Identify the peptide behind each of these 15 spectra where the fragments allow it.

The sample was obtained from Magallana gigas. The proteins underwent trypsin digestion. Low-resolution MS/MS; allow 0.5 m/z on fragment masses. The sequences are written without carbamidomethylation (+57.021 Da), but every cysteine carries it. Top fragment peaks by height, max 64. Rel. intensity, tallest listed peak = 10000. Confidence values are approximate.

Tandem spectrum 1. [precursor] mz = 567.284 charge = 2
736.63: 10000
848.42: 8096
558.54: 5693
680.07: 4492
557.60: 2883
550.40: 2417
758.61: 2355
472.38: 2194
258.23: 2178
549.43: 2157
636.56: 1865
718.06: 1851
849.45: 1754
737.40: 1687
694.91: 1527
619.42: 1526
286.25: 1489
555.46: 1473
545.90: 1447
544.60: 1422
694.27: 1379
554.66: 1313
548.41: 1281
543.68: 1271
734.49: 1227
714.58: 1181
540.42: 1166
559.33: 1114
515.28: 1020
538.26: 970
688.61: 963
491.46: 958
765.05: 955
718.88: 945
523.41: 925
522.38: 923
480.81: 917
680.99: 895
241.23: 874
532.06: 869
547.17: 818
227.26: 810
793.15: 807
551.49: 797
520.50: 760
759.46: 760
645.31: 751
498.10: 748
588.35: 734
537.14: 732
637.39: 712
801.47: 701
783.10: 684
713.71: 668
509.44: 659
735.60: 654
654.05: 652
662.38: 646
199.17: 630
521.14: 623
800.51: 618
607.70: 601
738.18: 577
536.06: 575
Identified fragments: 848.42 (y7) | 558.54 (p-H2O++) | 472.38 (y4) | 258.23 (a2) | 849.45 (y7 M+1) | 619.42 (y5) | 286.25 (b2) | 734.49 (y6) | 515.28 (b4) | 759.46 (b6) | 645.31 (b5-NH3) | 735.60 (y6 M+1) | 662.38 (b5)
Interpretation: WVNDFPLDK, probability 99%
Calculated mass: 1132.5553 Da

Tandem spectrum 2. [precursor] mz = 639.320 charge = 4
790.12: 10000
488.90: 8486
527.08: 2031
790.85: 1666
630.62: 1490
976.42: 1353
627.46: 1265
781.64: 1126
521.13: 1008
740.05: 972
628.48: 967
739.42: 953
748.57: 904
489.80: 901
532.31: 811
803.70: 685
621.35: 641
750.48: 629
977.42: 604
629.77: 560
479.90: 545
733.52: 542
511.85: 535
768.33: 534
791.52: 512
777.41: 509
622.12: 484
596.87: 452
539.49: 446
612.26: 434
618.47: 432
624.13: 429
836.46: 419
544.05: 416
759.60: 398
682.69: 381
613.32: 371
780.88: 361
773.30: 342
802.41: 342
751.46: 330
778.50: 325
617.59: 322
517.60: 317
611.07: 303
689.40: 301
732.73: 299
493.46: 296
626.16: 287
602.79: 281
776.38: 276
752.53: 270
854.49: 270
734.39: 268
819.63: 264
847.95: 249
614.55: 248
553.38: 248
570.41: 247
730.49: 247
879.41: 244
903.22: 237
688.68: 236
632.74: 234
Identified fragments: 790.12 (b14++) | 488.90 (y8++) | 527.08 (b14+++) | 976.42 (y8) | 521.13 (y13+++ or b14-H2O+++) | 739.42 (b13++) | 621.35 (y5) | 750.48 (y6) | 751.46 (y6 M+1) | 879.41 (y7)
Interpretation: FGKEDTSQTKLELTPEEETMIK, probability 99%
Calculated mass: 2553.2520 Da

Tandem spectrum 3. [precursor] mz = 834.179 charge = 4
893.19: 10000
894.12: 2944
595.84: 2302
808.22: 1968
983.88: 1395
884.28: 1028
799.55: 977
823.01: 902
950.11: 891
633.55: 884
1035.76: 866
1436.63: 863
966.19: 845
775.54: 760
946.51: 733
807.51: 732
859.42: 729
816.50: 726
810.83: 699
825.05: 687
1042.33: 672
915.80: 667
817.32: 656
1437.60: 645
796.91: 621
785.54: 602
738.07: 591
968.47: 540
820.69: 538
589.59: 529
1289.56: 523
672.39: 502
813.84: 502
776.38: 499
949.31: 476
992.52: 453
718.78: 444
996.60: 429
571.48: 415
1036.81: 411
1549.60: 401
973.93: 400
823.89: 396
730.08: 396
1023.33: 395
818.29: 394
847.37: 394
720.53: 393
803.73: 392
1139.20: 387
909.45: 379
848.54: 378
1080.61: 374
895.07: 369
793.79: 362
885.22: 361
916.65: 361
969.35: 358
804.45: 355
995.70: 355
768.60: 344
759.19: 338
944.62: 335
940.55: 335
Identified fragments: 893.19 (y15++) | 595.84 (y15+++) | 884.28 (y15-H2O++) | 633.55 (y16+++ or b5) | 1436.63 (b12) | 946.51 (b8) | 859.42 (y7-NH3) | 1437.60 (b12 M+1) | 1289.56 (b11) | 847.37 (b7) | 1080.61 (y18++)
Interpretation: FGEWIDVVIDDFLPTQNNQLIYIHSQTK, probability 90%
Calculated mass: 3332.6717 Da

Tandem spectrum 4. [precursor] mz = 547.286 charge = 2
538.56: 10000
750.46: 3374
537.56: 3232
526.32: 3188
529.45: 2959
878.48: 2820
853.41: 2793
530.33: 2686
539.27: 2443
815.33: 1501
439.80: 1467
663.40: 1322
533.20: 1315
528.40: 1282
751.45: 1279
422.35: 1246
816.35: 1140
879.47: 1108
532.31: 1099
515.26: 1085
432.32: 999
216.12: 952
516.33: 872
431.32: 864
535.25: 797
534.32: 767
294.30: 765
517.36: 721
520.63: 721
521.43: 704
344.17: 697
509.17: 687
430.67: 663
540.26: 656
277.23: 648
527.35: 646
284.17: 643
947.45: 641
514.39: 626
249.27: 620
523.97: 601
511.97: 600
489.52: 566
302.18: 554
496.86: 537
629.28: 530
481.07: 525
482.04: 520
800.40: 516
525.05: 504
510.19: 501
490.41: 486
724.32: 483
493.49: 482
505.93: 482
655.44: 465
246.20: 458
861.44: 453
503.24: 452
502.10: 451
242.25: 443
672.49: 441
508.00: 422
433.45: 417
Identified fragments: 538.56 (p-H2O++) | 750.46 (y6) | 526.32 (b5-H2O) | 878.48 (y7) | 539.27 (p-NH3++) | 439.80 (y7++) | 663.40 (y5) | 533.20 (y4-NH3) | 751.45 (y6 M+1) | 422.35 (y3) | 879.47 (y7 M+1) | 532.31 (y4-H2O) | 216.12 (b2) | 294.30 (y2) | 344.17 (b3) | 277.23 (y2-NH3) | 947.45 (b8) | 496.86 (y8++) | 800.40 (b7) | 861.44 (y7-NH3) | 672.49 (b6)
Interpretation: TNQSIQQFK, probability 99%
Calculated mass: 1092.5564 Da

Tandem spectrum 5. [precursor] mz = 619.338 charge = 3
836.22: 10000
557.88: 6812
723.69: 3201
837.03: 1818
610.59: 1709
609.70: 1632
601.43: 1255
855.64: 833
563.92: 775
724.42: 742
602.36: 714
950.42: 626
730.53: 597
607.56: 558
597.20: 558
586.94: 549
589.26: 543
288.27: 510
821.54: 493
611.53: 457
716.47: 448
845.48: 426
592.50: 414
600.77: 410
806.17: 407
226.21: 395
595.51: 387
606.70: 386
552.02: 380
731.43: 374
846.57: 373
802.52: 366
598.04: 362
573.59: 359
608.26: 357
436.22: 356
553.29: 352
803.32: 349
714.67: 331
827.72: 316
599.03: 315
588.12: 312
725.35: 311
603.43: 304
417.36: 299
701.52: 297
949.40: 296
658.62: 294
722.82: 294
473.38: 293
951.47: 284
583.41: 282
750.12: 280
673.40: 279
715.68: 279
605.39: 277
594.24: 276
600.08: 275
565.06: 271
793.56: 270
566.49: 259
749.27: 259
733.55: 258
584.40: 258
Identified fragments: 836.22 (y14++) | 557.88 (y14+++) | 723.69 (y12++) | 601.43 (y10++) | 855.64 (b15++) | 730.53 (y6) | 845.48 (y7) | 473.38 (y4)
Interpretation: GKPQPFKVEDQENIVK, probability 99%
Calculated mass: 1854.9840 Da

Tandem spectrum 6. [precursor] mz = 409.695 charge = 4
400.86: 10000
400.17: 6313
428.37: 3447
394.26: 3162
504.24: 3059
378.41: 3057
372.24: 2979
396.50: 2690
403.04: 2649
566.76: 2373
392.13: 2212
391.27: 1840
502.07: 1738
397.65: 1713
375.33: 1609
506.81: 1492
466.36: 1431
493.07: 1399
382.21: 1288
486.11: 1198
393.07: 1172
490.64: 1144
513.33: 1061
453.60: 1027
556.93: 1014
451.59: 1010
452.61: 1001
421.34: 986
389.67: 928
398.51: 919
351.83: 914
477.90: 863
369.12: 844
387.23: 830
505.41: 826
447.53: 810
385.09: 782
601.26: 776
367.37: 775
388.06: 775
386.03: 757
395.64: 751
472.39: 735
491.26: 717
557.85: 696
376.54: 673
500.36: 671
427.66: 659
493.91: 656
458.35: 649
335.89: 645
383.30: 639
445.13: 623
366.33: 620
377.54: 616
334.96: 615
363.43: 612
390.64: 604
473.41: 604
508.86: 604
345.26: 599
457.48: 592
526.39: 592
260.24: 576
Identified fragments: 504.24 (y4) | 378.41 (b9+++ or b6-H2O++) | 566.76 (b9++) | 375.33 (y3) | 387.23 (b3 or b6++) | 505.41 (y4 M+1) | 260.24 (y2)
Interpretation: KEEKEEETEEDIK, probability 98%
Calculated mass: 1634.7523 Da

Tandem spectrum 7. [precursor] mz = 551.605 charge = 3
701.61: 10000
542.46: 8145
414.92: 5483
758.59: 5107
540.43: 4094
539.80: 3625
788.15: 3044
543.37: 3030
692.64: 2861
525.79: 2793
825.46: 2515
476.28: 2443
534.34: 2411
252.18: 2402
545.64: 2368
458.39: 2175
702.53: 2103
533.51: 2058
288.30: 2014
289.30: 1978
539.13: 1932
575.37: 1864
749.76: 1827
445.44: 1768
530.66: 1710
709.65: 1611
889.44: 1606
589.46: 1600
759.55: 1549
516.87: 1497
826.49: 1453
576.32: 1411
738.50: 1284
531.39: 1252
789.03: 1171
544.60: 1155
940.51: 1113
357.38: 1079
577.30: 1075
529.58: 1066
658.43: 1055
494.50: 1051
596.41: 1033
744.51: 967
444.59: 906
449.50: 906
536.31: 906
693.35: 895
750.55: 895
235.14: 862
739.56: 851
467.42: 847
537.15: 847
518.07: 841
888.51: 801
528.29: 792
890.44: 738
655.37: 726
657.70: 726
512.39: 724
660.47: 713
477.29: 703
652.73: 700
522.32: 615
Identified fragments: 701.61 (y12++) | 414.92 (b7++) | 758.59 (y13++) | 825.46 (y7) | 476.28 (y4) | 252.18 (b2) | 575.37 (y5) | 589.46 (b10++) | 826.49 (y7 M+1) | 738.50 (y6) | 940.51 (y8) | 357.38 (b6++) | 596.41 (y10++) | 235.14 (b2-NH3) | 477.29 (y4 M+1) | 652.73 (y11++)
Interpretation: HNPINHDSYVMVAR, probability 99%
Calculated mass: 1651.7889 Da

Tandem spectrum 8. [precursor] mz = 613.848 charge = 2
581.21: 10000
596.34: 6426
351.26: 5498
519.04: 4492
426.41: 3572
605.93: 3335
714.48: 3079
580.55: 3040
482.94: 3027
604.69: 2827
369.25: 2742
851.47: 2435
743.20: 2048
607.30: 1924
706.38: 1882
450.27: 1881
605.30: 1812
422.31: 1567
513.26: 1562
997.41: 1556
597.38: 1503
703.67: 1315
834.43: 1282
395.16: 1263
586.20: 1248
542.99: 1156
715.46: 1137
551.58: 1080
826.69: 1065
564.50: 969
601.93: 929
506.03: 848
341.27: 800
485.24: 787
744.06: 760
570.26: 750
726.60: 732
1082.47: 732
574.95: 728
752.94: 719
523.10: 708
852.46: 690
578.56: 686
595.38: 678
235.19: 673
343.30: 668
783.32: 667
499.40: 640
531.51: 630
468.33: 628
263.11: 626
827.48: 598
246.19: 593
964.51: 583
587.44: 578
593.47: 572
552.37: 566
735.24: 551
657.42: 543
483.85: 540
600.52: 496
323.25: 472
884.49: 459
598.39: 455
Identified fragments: 426.41 (y9++) | 714.48 (y8) | 482.94 (y10++) | 604.69 (p-H2O++) | 851.47 (y9) | 513.26 (b4) | 834.43 (y9-NH3) | 586.20 (y6) | 715.46 (y8 M+1) | 564.50 (y11++) | 485.24 (a4) | 570.26 (b5) | 852.46 (y9 M+1) | 235.19 (a2) | 343.30 (y3) | 783.32 (b8) | 263.11 (b2) | 246.19 (y2) | 964.51 (y10) | 657.42 (y7) | 884.49 (b9)
Interpretation: VYIHGAAATPVK, probability 99%
Calculated mass: 1225.6819 Da

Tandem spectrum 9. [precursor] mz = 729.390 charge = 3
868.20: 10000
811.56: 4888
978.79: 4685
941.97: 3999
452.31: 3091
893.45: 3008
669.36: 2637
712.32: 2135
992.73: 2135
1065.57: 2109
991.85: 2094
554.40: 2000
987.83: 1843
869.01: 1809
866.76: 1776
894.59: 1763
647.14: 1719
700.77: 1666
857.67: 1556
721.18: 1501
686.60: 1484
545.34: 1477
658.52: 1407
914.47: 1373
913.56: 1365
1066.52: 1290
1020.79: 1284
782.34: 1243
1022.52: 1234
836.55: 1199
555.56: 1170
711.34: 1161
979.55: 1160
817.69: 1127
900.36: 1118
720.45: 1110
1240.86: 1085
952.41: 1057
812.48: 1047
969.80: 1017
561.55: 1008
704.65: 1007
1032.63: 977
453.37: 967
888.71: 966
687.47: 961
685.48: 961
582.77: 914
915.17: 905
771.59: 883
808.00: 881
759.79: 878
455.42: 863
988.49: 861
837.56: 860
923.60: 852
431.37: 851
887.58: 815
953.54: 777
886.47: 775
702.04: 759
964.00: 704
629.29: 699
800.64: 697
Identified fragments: 868.20 (b17++) | 811.56 (b16++) | 941.97 (b18++) | 452.31 (y4) | 893.45 (y9) | 669.36 (b6) | 1065.57 (b10) | 554.40 (b5) | 987.83 (y19++) | 866.76 (y17++) | 894.59 (y9 M+1) | 1066.52 (b10 M+1) | 1020.79 (b20++) | 1022.52 (y10) | 836.55 (y8) | 711.34 (y14++) | 952.41 (b9) | 561.55 (y11++) | 704.65 (b14++) | 453.37 (y4 M+1) | 582.77 (b11++) | 953.54 (b9 M+1) | 702.04 (y14-H2O++)
Interpretation: IVEIVDPDAIVEGGDVLFTGK, probability 99%
Calculated mass: 2185.1518 Da

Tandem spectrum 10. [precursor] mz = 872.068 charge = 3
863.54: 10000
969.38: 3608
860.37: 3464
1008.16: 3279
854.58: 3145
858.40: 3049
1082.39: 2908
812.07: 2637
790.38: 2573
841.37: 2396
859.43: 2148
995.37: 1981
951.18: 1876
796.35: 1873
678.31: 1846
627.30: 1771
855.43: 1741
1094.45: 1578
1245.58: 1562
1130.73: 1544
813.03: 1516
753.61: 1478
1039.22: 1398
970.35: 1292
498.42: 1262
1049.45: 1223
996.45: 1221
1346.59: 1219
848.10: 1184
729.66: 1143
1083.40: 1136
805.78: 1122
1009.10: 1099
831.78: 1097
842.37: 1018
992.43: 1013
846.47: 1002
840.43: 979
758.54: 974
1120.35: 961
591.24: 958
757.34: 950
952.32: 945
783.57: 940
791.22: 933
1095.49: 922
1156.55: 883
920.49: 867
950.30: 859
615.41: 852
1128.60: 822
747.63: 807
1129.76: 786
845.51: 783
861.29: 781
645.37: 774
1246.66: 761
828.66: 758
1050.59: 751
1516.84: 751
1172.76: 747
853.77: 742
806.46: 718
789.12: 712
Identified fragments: 1008.16 (y17++) | 858.40 (y6) | 1082.39 (b19++) | 812.07 (y14++) | 841.37 (y6-NH3) | 859.43 (y6 M+1) | 995.37 (y7) | 1094.45 (y8) | 498.42 (y7++) | 996.45 (y7 M+1) | 842.37 (y6-NH3 M+1) | 992.43 (b8) | 1095.49 (y8 M+1) | 950.30 (y16++) | 615.41 (y4)
Interpretation: IDENKDYNPSGSTVVHGWYNYR, probability 90%
Calculated mass: 2613.1884 Da

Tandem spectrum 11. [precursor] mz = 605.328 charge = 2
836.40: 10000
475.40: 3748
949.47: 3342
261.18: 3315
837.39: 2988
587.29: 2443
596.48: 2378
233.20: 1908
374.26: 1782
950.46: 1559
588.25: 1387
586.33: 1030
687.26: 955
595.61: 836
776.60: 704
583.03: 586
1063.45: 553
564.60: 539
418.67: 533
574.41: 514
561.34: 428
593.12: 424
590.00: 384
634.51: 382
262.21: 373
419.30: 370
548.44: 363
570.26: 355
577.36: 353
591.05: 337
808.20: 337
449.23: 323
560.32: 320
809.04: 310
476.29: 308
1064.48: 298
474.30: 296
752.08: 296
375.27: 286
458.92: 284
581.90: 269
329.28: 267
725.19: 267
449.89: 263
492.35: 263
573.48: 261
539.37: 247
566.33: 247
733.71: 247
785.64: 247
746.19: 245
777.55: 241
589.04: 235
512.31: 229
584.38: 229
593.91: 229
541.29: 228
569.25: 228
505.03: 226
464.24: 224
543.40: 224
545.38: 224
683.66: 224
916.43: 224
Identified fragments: 836.40 (y6) | 475.40 (y7++) | 949.47 (y7) | 261.18 (b2) | 837.39 (y6 M+1) | 596.48 (p-H2O++) | 233.20 (a2) | 374.26 (b3) | 950.46 (y7 M+1) | 1063.45 (b8) | 418.67 (y6++) | 1064.48 (b8 M+1) | 375.27 (b3 M+1) | 464.24 (y3)
Interpretation: LFLPQFWMK, probability 98%
Calculated mass: 1208.6416 Da

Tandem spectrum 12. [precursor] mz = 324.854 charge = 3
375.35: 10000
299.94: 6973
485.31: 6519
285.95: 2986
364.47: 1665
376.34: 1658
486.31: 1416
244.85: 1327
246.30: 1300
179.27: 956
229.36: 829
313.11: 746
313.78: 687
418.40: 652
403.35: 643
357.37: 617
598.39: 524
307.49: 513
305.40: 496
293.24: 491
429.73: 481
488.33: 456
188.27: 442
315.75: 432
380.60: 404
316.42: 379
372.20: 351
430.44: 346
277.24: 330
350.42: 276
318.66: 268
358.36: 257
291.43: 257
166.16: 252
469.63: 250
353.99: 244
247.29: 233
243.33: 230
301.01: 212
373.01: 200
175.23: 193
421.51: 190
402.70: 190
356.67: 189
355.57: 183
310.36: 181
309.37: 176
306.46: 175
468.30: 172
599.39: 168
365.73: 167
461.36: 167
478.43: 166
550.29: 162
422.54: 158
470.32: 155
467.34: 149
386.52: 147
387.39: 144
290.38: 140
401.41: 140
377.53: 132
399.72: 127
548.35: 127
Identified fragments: 375.35 (y3) | 299.94 (b5++) | 485.31 (b4) | 364.47 (b6++) | 376.34 (y3 M+1) | 486.31 (b4 M+1) | 244.85 (y4++) | 246.30 (y2) | 598.39 (b5) | 488.33 (y4) | 372.20 (b3) | 599.39 (b5 M+1)
Interpretation: NKEILEAR, probability 50%; NKEIIEAR, probability 50%

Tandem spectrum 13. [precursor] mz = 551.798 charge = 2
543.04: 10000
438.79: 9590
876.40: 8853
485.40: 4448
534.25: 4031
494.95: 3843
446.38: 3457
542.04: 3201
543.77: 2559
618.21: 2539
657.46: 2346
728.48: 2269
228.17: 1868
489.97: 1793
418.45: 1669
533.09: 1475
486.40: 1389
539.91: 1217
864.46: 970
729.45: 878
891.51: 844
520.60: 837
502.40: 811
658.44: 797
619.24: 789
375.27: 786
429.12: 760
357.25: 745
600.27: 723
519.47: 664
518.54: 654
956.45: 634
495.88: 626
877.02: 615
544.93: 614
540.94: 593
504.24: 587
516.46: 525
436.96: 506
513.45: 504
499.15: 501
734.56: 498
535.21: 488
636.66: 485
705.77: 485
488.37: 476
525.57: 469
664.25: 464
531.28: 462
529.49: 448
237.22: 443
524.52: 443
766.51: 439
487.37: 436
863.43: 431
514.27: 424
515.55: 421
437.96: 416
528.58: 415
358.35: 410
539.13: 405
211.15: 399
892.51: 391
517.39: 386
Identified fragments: 543.04 (p-H2O++) | 485.40 (y4) | 494.95 (y9++) | 446.38 (y8++ or b4) | 618.21 (b6) | 657.46 (y6) | 728.48 (y7) | 486.40 (y4 M+1) | 729.45 (y7 M+1) | 891.51 (y8) | 658.44 (y6 M+1) | 619.24 (b6 M+1) | 375.27 (b3) | 357.25 (b3-H2O) | 600.27 (b6-H2O) | 956.45 (b9) | 892.51 (y8 M+1)
Interpretation: NPYAGDPLKK, probability 99%
Calculated mass: 1101.5819 Da

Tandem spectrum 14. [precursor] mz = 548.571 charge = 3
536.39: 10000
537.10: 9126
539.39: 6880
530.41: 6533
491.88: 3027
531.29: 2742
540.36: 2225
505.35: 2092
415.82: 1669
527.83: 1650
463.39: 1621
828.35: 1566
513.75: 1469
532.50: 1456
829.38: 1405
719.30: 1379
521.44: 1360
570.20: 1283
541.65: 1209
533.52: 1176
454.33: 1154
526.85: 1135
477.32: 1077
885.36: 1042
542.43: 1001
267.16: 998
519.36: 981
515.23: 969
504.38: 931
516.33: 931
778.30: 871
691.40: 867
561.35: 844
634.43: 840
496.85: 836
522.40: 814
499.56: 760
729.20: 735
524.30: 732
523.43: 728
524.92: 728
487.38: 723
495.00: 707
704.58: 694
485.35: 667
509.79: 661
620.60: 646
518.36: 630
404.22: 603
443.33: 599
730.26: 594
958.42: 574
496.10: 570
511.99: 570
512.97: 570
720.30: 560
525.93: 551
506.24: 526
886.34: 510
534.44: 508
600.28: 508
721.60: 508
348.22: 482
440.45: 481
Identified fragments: 505.35 (y4) | 527.83 (y9++) | 463.39 (y8++) | 719.30 (b6) | 570.20 (b10++) | 477.32 (b8++) | 778.30 (y7) | 691.40 (y6) | 561.35 (b10-H2O++) | 634.43 (y5) | 496.85 (b9-H2O++) | 404.22 (y3) | 720.30 (b6 M+1) | 506.24 (y4 M+1)
Interpretation: HTYSTEM(+15.99)SGETTQR, probability 99%
Calculated mass: 1642.6893 Da

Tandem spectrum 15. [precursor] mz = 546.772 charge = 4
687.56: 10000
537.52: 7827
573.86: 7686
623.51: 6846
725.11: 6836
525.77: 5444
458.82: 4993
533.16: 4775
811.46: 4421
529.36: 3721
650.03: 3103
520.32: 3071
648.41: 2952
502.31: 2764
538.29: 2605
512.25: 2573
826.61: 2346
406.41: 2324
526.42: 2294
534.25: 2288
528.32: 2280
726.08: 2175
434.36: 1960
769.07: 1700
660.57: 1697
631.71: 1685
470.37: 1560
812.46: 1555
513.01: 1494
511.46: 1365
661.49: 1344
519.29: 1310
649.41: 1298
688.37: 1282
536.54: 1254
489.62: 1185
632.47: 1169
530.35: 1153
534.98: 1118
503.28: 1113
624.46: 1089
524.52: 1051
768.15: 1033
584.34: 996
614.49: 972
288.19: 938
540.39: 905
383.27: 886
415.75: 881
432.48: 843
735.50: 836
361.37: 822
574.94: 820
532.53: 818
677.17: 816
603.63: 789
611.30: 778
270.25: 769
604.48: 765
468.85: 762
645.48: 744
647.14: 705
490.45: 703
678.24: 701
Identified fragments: 687.56 (b12++) | 573.86 (b10++) | 623.51 (b11++) | 458.82 (b8++ or b12+++) | 533.16 (y5) | 811.46 (y7) | 648.41 (y6) | 826.61 (b14++) | 534.25 (y5 M+1) | 434.36 (y4) | 769.07 (b13++) | 812.46 (y7 M+1) | 649.41 (y6 M+1)
Interpretation: KDSAEKQETEVQYDVSSLK, probability 90%
Calculated mass: 2183.0594 Da